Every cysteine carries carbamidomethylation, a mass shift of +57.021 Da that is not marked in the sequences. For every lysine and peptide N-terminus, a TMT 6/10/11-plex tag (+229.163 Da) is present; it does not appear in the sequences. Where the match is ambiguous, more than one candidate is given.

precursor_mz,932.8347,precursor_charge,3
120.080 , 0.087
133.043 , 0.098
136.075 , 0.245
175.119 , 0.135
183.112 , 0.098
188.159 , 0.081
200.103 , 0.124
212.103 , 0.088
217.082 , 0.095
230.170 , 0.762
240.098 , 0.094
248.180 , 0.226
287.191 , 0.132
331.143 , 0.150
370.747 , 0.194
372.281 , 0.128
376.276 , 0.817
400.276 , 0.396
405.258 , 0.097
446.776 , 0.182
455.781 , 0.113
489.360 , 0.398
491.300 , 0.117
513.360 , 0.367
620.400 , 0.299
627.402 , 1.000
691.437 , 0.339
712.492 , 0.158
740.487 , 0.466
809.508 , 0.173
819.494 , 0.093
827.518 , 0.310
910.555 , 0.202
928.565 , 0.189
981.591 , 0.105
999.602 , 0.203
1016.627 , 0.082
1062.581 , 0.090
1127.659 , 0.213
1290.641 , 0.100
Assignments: y1 = 376.276, y2 = 489.360, y3 = 620.400, y4 = 691.437, y5 = 819.494, y7 = 1062.581, b1 = 287.191, b2 = 400.276, b3 = 513.360, b4 = 627.402, b5 = 740.487, b6 = 827.518, b7 = 928.565, b8 = 999.602, b9 = 1127.659, b6-H2O = 809.508, b7-H2O = 910.555, b8-H2O = 981.591, a2 = 372.281, a5 = 712.492, internal AQ = 200.103, internal SE = 217.082, internal QAM = 331.143, Y immonium = 136.075, intact tag = 230.170
Call: GIINLSTAQVEYSEDQQAMLK
Chance of being right: 99%
Theoretical neutral mass: 2795.4781 Da | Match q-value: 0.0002

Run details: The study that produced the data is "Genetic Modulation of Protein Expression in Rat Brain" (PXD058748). Sample origin: Rattus norvegicus. Sample details: material: whole brain. Protease for the digest: trypsin. Setup: Orbitrap Fusion, HCD.